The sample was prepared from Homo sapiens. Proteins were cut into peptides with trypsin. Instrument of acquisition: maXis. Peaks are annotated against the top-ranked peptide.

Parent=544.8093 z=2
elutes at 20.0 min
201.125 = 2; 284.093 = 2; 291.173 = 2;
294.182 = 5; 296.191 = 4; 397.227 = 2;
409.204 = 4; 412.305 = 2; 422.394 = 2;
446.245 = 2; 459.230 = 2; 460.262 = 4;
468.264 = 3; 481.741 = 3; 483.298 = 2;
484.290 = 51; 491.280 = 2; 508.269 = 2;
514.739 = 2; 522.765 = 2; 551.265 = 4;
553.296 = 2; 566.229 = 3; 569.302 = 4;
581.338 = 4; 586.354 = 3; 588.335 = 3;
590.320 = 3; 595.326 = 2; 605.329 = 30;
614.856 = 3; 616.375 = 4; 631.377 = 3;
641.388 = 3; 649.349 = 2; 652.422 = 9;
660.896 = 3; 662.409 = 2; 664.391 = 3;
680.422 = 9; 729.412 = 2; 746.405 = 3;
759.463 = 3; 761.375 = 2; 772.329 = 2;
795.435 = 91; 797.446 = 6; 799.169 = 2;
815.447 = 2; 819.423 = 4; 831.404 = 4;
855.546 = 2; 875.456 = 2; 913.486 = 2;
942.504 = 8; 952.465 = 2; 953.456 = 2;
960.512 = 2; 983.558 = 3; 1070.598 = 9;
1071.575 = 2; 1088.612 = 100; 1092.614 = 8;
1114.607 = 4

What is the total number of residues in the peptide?
A total of 9 residues.

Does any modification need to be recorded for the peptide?
Yes, the peptide is modified: deamidation on N7.

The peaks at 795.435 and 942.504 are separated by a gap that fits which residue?
Observed difference: 147.069. Matching residue: phenylalanine (F). Residue mass: 147.068.

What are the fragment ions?
294.182 (y2); 409.204 (y3); 508.269 (y4); 605.329 (y5); 819.423 (y7); 484.290 (b4); 581.338 (b5); 291.173 (b5(2+)); 680.422 (b6); 795.435 (b7); 942.504 (b8); 662.409 (b6-18); 1088.612 (parent)

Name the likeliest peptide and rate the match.
LRVDPVN(deam)FK
Confidence: 99%

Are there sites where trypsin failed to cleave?
It contains 1, located after R2.

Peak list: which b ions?
b4, b5, b6, b7 and b8.